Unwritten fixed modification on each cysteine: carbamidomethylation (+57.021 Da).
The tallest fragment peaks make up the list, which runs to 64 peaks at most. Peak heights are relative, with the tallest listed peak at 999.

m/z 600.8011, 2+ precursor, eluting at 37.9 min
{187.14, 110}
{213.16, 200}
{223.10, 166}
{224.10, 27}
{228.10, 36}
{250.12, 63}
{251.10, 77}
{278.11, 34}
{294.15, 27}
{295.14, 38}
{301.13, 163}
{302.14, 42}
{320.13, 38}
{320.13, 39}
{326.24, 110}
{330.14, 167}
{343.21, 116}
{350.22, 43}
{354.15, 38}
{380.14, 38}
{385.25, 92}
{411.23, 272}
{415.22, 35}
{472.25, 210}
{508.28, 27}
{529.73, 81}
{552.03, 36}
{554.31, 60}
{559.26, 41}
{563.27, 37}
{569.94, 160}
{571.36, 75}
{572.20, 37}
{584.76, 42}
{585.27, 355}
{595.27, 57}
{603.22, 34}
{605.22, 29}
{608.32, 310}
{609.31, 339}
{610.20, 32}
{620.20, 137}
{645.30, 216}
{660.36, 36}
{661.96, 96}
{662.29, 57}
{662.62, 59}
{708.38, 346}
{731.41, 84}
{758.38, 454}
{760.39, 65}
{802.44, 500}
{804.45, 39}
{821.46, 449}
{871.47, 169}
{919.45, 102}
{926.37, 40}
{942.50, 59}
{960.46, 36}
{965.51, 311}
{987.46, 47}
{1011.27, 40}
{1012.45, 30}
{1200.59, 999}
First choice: SGNAIISGNPDR
ID confidence: 90%
Calculated monoisotopic mass: 1199.5895 Da | Matched intensity: 25% | Cleavages seen: 4 of 11 | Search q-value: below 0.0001 | Species: Cuniculiplasma divulgatum | Precursor neutral mass: 1199.588 Da
Fragment annotation: y(6) (645.30), y(7) (758.38), y(8) (871.47), y(9) (942.50), b(4) (330.14), p (1200.59)

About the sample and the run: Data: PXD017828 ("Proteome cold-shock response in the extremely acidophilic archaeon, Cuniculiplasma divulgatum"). Organism of origin: Cuniculiplasma divulgatum. The study asks how the acidophilic archaeon Cuniculiplasma divulgatum responds to a short cold shock. Triplicate exponential cultures grown at 37 °C were split; one half was placed at 0 °C for 3 h while the other half stayed at 37 °C, and intracellular proteomes were compared by label-free quantification. Sample conditions: strain: S5 (JCM 30642T); material: cells; medium: modified DSMZ medium 88. Protease for the digest: trypsin.